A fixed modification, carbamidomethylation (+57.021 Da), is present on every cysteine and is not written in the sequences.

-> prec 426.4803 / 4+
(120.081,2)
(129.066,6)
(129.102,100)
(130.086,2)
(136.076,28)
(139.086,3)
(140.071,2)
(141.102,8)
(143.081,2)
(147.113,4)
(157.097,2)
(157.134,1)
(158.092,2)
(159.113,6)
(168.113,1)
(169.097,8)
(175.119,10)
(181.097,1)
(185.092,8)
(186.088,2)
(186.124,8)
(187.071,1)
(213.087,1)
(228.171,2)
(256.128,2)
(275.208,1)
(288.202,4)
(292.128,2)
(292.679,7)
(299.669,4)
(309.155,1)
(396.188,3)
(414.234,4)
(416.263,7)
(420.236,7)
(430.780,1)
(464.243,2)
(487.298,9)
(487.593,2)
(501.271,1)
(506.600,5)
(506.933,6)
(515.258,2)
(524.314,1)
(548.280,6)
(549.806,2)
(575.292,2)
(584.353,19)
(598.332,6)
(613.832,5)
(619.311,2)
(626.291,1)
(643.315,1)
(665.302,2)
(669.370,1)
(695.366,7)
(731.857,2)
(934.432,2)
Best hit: GKGAYQDRDKPAQIR
Confidence: firm
Modifications: none; Theoretical neutral mass: 1701.8911 Da; Precursor error: +0.6 ppm; Bond coverage: 11 of 14; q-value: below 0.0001; Organism: Homo sapiens; Stretches of unproven order: G1-K2, D7-R8, D9-K10
Ions assigned: 136.076 imm. Y, 158.092 y1-NH3, 168.113 b2-H2O, 169.097 b2-NH3, 175.119 y1, 186.124 b2, 288.202 y2, 292.128 GAY internal, 292.679 y5 2+, 414.234 y7 2+, 416.263 y3, 487.298 y4, 487.593 y12 3+, 506.600 y13 3+, 506.933 y13 3+ 13C, 515.258 DRDK internal, 549.806 y9 2+, 584.353 y5, 613.832 y10 2+, 695.366 y11 2+

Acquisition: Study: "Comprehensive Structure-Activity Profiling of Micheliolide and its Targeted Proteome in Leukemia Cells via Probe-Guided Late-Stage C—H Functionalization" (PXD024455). The sample was taken from Homo sapiens. Recorded for this sample: strain: M9-ENL1; material: cell lysate; extract: neutravidin pull-down with biotinylated micheliolide probe. Digestion: trypsin. Spectra were acquired by HCD fragmentation; the instrument was Q Exactive Plus.